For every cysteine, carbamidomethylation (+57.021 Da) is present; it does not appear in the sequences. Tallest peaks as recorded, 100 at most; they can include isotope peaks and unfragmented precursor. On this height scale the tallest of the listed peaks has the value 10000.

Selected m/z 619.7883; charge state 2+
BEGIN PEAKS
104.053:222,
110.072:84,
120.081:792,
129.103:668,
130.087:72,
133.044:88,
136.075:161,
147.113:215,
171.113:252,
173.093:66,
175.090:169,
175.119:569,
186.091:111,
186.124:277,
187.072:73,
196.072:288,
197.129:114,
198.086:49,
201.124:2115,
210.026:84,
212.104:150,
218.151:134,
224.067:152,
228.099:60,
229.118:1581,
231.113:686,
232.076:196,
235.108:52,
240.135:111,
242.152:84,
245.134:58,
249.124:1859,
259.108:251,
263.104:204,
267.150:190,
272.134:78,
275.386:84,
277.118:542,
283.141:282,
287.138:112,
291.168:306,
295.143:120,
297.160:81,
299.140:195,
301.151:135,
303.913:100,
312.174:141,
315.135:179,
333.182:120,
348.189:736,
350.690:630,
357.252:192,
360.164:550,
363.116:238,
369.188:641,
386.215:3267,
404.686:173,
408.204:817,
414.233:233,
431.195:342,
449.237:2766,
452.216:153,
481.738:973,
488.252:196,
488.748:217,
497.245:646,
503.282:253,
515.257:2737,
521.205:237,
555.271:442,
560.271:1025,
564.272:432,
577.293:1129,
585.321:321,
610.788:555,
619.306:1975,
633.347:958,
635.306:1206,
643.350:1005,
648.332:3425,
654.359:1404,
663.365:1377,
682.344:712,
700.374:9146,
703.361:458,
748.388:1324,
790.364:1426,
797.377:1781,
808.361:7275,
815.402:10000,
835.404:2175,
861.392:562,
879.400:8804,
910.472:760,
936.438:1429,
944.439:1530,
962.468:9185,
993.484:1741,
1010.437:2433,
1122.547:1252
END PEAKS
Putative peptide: EFFDGKEPNR
Assignment confidence: 99%
Formula: C55H79N15O18
Calculated mass: 1237.5728 Da
Mass error: -8.6 ppm
Share of listed intensity explained: 42%
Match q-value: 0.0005
Protein match: Uncharacterized protein (PPAR00522_LOCUS9605, A0A7S0UZ16)
Precursor neutral mass: 1237.562 Da
Fragment matches: 120.081 = F immonium; 175.119 = y1; 186.124 = int. GK; 212.104 = int. PN; 235.108 = int. FD-28; 249.124 = a2; 259.108 = b2-18; 263.104 = int. FD; 267.150 = int. FF-28; 272.134 = y2-17; 277.118 = b2; 295.143 = int. FF; 301.151 = int. DGK; 350.690 = y6^2; 369.188 = y3-17; 386.215 = y3; 408.204 = y7^2; 481.738 = y8^2; 497.245 = y4-18; 515.257 = y4; 521.205 = b4-18; 555.271 = y9^2; 610.788 = precursor-18^2; 643.350 = y5; 700.374 = y6; 815.402 = y7; 962.468 = y8

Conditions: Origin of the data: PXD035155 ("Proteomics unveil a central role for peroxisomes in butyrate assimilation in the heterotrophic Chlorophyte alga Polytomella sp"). The sample analysed here came from Polytomella sp. SAG 198.80. Sample details: strain: SAG 198.80; material: cells; medium: HAP medium with acetate (1 gC/L); time: exponential growth phase. Proteins were proteolysed with trypsin. Acquisition instrument: Q Exactive HF.